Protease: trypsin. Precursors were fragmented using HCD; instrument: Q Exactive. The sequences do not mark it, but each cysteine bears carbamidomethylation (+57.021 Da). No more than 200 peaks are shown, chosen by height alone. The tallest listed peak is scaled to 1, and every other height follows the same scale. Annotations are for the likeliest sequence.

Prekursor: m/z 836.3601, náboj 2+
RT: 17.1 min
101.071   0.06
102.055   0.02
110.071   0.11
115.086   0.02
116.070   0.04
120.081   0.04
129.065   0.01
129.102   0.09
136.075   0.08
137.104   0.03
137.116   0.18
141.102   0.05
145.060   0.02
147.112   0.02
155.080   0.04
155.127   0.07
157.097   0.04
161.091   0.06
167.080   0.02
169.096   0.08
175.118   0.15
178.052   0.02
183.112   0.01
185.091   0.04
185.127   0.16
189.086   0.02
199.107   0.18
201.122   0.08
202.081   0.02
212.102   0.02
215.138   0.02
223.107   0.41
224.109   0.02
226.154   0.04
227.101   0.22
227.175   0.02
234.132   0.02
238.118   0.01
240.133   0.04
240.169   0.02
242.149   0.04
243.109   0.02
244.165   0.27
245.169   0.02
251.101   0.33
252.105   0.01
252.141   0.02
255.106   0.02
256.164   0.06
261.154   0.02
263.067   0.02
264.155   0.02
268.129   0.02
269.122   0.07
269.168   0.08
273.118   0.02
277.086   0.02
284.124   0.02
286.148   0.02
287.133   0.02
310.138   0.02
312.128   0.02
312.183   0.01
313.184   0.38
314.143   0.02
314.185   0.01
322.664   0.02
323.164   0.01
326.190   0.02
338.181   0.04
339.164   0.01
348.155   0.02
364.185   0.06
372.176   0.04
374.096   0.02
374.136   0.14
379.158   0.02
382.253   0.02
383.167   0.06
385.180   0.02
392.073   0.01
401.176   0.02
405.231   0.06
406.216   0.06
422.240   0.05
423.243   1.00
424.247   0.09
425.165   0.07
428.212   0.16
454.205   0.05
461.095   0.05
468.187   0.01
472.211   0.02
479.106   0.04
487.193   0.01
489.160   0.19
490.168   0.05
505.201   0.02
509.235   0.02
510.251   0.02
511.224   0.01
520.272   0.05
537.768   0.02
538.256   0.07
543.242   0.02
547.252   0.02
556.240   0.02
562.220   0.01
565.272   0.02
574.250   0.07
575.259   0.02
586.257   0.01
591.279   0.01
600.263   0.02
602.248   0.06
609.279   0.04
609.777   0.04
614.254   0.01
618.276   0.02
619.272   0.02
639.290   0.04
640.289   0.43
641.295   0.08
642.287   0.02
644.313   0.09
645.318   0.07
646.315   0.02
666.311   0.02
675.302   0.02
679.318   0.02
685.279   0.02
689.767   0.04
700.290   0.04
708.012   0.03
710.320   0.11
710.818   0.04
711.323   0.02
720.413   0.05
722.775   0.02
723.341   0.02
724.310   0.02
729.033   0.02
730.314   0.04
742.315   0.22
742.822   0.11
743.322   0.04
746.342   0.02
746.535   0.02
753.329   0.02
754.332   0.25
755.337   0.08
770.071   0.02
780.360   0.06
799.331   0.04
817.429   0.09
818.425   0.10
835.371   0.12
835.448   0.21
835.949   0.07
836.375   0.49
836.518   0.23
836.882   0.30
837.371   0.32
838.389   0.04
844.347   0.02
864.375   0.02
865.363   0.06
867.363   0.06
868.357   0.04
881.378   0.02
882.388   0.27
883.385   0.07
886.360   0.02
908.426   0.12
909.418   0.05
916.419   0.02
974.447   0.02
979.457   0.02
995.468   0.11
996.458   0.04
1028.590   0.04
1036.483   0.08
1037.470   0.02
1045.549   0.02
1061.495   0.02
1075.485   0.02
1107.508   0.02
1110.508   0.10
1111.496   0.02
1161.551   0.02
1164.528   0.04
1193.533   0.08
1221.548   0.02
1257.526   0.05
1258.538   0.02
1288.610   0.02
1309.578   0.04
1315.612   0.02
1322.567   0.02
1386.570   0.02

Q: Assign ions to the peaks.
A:
immonium Q: 101.071
immonium E: 102.055
a2+: 161.091
y1+: 185.127
b2+: 189.086
y2+: 256.164
b3-H2O+: 268.129
y3+: 313.184
y3+ 13C: 314.185
internal-PEM(+15.99): 374.136
y4+: 428.212
internal-PEM(+15.99)D: 489.160
internal-PEM(+15.99)D 13C: 490.168
y5+: 543.242
b5+: 562.220
internal-PEM(+15.99)DI: 602.248
y6+: 640.289
y6+ 13C: 641.295
y12-NH3++: 685.279
y13-CH4SO++: 710.320
y13-CH4SO++ 13C: 710.818
y13-CH4SO++ 13C2: 711.323
y13++: 742.315
y13++ 13C: 742.822
y13++ 13C2: 743.322
y7+: 754.332
y7+ 13C: 755.337
y8-H2O+: 864.375
y8-NH3+: 865.363
y8+: 882.388
y8+ 13C: 883.385
y9+: 995.468
y10+: 1110.508
y11-CH4SO+: 1193.533
y11+: 1257.526
y11+ 13C: 1258.538
y12+: 1386.570

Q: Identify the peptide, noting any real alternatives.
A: TSPEM(+15.99)DIQNPDDGAR(+10.01)
Est. probability: 0.99
Runners-up: none